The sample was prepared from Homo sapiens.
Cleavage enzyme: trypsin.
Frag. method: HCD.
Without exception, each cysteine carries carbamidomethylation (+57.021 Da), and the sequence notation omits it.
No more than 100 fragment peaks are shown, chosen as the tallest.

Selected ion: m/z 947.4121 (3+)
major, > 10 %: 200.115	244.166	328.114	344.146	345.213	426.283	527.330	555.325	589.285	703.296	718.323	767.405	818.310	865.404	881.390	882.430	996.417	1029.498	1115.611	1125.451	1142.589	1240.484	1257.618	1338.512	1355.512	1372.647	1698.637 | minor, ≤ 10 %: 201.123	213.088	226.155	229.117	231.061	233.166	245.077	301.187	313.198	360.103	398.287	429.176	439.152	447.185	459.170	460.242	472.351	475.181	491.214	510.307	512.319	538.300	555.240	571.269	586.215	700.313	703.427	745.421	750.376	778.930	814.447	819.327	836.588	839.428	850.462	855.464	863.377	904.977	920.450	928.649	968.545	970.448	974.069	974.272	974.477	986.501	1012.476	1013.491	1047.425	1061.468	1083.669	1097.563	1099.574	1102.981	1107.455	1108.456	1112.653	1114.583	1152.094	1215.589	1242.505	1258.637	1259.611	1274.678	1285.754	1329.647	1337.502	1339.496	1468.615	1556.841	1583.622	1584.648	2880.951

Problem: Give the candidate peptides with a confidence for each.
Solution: [Carbamyl]-RILEPDDFLDDLDDEDYEEDTPK
Reliability: 0.99
Other possibilities: n/a

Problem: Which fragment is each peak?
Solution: y(2) = 244.17 | y(3) = 345.21 | y(4) = 460.24 | y(5) = 589.29 | y(6) = 718.32 | y(7) = 881.39 | y(8) = 996.42 | y(9) = 1125.45 | y(10) = 1240.48 | y(11) = 1355.51 | y(12) = 1468.62 | y(13) = 1583.62 | y(14) = 1698.64 | b(1) = 200.12 | b(2) = 313.20 | b(3) = 426.28 | b(4) = 555.33 | b(6) = 767.41 | b(7) = 882.43 | b(8) = 1029.50 | b(9) = 1142.59 | b(10) = 1257.62 | b(11) = 1372.65 | y(2)-H2O = 226.16 | y(5)-H2O = 571.27 | y(6)-H2O = 700.31 | y(7)-H2O = 863.38 | y(9)-H2O = 1107.46 | y(11)-H2O = 1337.50 | b(4)-NH3 = 538.30 | b(6)-NH3 = 750.38 | b(7)-NH3 = 865.40 | b(8)-NH3 = 1012.48 | a(3) = 398.29 | a(4) = 527.33 | a(9) = 1114.58 | internal LD-CO = 201.12 | internal PD = 213.09 | internal LD = 229.12 | internal DD = 231.06 | internal DE = 245.08 | internal PDD = 328.11 | internal LDD = 344.15 | internal DDE = 360.10 | internal DDLD = 459.17 | internal PDDF = 475.18 | internal DDFL = 491.21 | internal PDDFLD = 703.30 | y(9)-H2O 13C = 1108.46 | y(11)-H2O 13C = 1338.51

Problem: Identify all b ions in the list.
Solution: b1, b2, b3, b4, b6, b7, b8, b9, b10 and b11.

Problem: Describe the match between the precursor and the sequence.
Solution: Computed m/z 947.4138, giving -1.8 ppm error.